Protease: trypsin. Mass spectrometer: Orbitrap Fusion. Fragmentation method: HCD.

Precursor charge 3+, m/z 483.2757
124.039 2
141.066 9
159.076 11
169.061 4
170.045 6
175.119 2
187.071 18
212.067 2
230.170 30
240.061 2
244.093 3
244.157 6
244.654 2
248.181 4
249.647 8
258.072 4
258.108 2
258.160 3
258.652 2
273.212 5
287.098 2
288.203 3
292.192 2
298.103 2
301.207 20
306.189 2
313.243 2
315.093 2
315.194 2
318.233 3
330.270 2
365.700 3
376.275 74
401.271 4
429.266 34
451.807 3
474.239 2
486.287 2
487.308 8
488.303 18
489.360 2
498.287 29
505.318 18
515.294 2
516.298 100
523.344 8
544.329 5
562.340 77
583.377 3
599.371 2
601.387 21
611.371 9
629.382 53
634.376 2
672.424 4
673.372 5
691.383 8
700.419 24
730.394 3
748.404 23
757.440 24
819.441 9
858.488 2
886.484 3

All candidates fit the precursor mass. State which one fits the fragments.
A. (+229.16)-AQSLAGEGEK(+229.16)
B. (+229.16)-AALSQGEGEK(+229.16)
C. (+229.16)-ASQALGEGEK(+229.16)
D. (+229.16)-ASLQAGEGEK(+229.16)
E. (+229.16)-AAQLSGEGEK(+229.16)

Selected: A, (+229.16)-AQSLAGEGEK(+229.16).

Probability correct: 99%
What each peak is: b_3 at 516.298 | y_3 at 562.340 | y_1 at 376.275 | b_4 at 629.382 | b_2 at 429.266 | whole tag at 230.170 | b_3-H2O at 498.287 | b_5 at 700.419 | b_6 at 757.440 | y_5 at 748.404 | a_4 at 601.387 | b_1 at 301.207 | y_2 at 505.318 | a_3 at 488.303 | internal GE at 187.071 | internal GE-CO at 159.076 | y_6 at 819.441 | b_4-H2O at 611.371 | y_2-H2O at 487.308 | y_4 at 691.383 | y_2-H2O(2+) at 244.157 | a_1 at 273.212 | y_3-H2O at 544.329 | y_4-H2O at 673.372 | internal GE-H2O at 169.061 | a_2 at 401.271 | a_5 at 672.424 | y_5-H2O at 730.394 | internal GEG at 244.093 | b_7 at 886.484 | y_5-H2O(2+) at 365.700 | internal AGE at 258.108 | a_7 at 858.488